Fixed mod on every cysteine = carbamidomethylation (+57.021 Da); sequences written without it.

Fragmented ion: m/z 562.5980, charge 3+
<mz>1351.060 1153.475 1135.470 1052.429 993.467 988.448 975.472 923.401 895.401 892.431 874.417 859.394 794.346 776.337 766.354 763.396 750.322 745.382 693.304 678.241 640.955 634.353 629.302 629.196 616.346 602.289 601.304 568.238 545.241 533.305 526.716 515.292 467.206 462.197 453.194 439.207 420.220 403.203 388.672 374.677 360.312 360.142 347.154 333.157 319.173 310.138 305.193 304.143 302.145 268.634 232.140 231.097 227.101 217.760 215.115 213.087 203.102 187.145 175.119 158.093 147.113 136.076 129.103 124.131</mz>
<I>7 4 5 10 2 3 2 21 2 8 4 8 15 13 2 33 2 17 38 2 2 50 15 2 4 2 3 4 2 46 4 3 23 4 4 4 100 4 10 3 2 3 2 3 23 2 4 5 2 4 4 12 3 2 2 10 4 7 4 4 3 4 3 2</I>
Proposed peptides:
- M[+15.9949]RYPETEETLTSGR - firm
Mods: oxidation on M1; Precursor mass error: -0.3 ppm; Intensity explained: 89%; Cleavages seen: 11 of 13; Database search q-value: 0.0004; Protein's organism: Sordaria macrospora; Order taken from the database: M1-R2, P4-E5
Assignments: {"imm. Y": 136.076, "y1-NH3": 158.093, "y1": 175.119, "int(ET-CO)": 203.102, "int(ET-H2O)": 213.087, "y2-NH3": 215.115, "int(PE)": 227.101, "int(ET)": 231.097, "y2": 232.140, "y3-NH3": 302.145, "b2": 304.143, "y3": 319.173, "b5²⁺": 347.154, "int(ETE)": 360.142, "b6-H2O²⁺": 388.672, "y4": 420.220, "a3": 439.207, "b7-H2O²⁺": 453.194, "b7²⁺": 462.197, "b3": 467.206, "y5-H2O": 515.292, "b8²⁺": 526.716, "y5": 533.305, "b9-H2O²⁺": 568.238, "y6-H2O": 616.346, "b5-CH4SO": 629.302, "y6": 634.353, "b5": 693.304, "y7-H2O": 745.382, "y7": 763.396, "a6": 766.354, "b6-H2O": 776.337, "b6": 794.346, "b7-CH4SO": 859.394, "y8-H2O": 874.417, "y8": 892.431, "a7": 895.401, "b7": 923.401, "y9-H2O": 975.472, "y9": 993.467, "b8": 1052.429, "b9-H2O": 1135.470, "b9": 1153.475}

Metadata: The sample under study is from Sordaria macrospora. Digestion: trypsin. MS/MS acquired on Q Exactive HF. Multiply charged fragments may be listed at their singly charged m/z, since the data were charge-deconvoluted.